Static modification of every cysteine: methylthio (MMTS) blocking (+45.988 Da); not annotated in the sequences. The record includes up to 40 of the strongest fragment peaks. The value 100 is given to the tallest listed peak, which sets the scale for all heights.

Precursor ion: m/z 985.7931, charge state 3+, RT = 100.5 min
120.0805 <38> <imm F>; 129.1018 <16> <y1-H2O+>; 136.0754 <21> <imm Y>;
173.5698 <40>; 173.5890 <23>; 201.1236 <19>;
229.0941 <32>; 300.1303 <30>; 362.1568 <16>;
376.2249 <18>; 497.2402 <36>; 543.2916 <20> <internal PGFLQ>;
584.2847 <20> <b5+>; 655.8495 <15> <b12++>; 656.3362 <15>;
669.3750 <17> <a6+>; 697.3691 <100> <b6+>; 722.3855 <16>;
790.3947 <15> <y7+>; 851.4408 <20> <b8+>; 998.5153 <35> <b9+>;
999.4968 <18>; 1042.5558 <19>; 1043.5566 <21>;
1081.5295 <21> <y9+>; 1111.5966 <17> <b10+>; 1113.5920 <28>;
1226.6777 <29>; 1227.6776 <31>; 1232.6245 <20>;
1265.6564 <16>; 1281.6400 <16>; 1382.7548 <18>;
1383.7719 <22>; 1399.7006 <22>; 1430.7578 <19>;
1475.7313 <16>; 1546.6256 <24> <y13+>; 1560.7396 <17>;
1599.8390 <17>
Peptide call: HFADLLPGFLQAVNDSCYQNDDSVLK 0.90
Modifications: only the fixed ones
Formula: C130H195N33O42S2
Calculated mass: 2954.3579 Da
Intensity explained: 40%
Cleavages seen: 9 of 25
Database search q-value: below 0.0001
From protein: Importin-5 (Ipo5, Q8BKC5)
Location: 213-238
Taxon: Mus musculus
Measured neutral mass: 2954.357 Da
Order not fixed by the main ion series: H1-L5, P7-G8, Q11-A12, N14-C17, Y18-Q19, N20-K26
Probably co-isolated: NNAASEGVLASFFNSLLSK, 2+, precursor 985.01. Ions: 229.0941 -> b2+ | 300.1303 -> b3+ | 1042.5558 -> y9+ | 1113.5920 -> y10+ | 1226.6777 -> y11+

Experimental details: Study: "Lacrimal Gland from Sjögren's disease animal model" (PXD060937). Organism(s): Mus musculus. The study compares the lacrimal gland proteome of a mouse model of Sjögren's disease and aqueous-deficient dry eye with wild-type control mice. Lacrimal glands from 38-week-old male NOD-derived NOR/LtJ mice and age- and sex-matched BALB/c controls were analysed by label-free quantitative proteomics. Protease used: trypsin. Instrument and fragmentation method: Orbitrap Fusion ETD, HCD.